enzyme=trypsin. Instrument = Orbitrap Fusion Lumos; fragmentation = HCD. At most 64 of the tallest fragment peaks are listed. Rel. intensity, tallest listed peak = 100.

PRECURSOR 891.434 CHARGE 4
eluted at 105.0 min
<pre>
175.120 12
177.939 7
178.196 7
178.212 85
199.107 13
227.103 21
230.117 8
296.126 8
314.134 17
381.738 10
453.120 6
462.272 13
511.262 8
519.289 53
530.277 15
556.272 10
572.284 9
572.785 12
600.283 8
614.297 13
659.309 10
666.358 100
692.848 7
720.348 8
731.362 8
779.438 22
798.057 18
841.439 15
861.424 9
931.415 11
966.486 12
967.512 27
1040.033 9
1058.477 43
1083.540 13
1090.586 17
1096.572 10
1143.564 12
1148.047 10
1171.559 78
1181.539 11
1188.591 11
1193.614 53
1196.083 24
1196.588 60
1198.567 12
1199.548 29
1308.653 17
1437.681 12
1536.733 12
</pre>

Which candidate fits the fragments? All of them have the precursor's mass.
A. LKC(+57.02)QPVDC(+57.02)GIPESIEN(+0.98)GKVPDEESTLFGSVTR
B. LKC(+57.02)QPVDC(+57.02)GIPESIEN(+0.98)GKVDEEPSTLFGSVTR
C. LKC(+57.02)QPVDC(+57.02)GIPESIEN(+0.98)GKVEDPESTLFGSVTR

C

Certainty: 90%
What each peak is: y1 = 175.120; y4 = 462.272; y5 = 519.289; y6 = 666.358; y7 = 779.438; y9 = 967.512; y10 = 1096.572; y11 = 1193.614; y12 = 1308.653; y13 = 1437.681; y14 = 1536.733; y16++ = 861.424; y19++ = 1040.033; y20++ = 1083.540; y21++ = 1148.047; y22++ = 1196.588; y22+++ = 798.057; b4 = 530.277; b7 = 841.439; b9 = 1058.477; b10 = 1171.559; a10 = 1143.564; int(PE-CO) = 199.107; int(PE) = 227.103; int(PES-H2O) = 296.126; int(PES) = 314.134